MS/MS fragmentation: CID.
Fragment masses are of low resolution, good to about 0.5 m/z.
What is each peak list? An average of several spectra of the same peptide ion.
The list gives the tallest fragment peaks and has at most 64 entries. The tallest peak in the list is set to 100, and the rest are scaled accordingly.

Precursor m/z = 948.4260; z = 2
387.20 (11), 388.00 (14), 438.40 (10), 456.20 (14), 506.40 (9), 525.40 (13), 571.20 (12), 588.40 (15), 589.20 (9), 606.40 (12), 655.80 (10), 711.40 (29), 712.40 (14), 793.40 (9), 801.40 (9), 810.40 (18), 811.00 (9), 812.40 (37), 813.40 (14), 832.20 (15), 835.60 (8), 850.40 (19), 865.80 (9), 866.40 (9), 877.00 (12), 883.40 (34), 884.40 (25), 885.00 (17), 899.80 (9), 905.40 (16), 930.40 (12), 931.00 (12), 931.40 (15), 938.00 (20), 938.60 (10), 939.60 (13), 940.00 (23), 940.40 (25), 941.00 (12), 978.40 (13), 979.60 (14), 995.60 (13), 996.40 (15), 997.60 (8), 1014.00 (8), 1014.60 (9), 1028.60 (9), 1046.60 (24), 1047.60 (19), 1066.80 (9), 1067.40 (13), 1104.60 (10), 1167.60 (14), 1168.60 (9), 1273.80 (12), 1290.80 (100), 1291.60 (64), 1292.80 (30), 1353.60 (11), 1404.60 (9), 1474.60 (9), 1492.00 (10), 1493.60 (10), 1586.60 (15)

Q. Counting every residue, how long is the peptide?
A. Length: 17 residues.

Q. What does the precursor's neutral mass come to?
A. 1894.837 Da, where the mass equals 2 times (m/z − 1.00728).

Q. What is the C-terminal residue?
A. Lysine [K].

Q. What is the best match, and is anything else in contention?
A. EFQSNPFYATGESYAGK, 0.99

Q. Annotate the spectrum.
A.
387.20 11 b3-H2O
388.00 14 n/a
438.40 10 y4
456.20 14 n/a
506.40 9 n/a
525.40 13 y5
571.20 12 n/a
588.40 15 n/a
589.20 9 n/a
606.40 12 b5
655.80 10 n/a
711.40 29 y7
712.40 14 y7 M+1
793.40 9 n/a
801.40 9 n/a
810.40 18 y15++
811.00 9 n/a
812.40 37 y8
813.40 14 y8 M+1
832.20 15 n/a
835.60 8 n/a
850.40 19 b7
865.80 9 n/a
866.40 9 y9-NH3
877.00 12 n/a
883.40 34 y9
884.40 25 n/a
885.00 17 n/a
899.80 9 n/a
905.40 16 n/a
930.40 12 n/a
931.00 12 n/a
931.40 15 n/a
938.00 20 n/a
938.60 10 n/a
939.60 13 precursor-H2O++
940.00 23 n/a
940.40 25 n/a
941.00 12 n/a
978.40 13 n/a
979.60 14 n/a
995.60 13 n/a
996.40 15 b8-NH3
997.60 8 b8-NH3 M+1
1014.00 8 n/a
1014.60 9 n/a
1028.60 9 n/a
1046.60 24 y10
1047.60 19 y10 M+1
1066.80 9 n/a
1067.40 13 b9-NH3
1104.60 10 n/a
1167.60 14 b10-H2O
1168.60 9 b10-H2O M+1
1273.80 12 n/a
1290.80 100 y12
1291.60 64 n/a
1292.80 30 n/a
1353.60 11 b12-H2O
1404.60 9 y13
1474.60 9 n/a
1492.00 10 n/a
1493.60 10 n/a
1586.60 15 n/a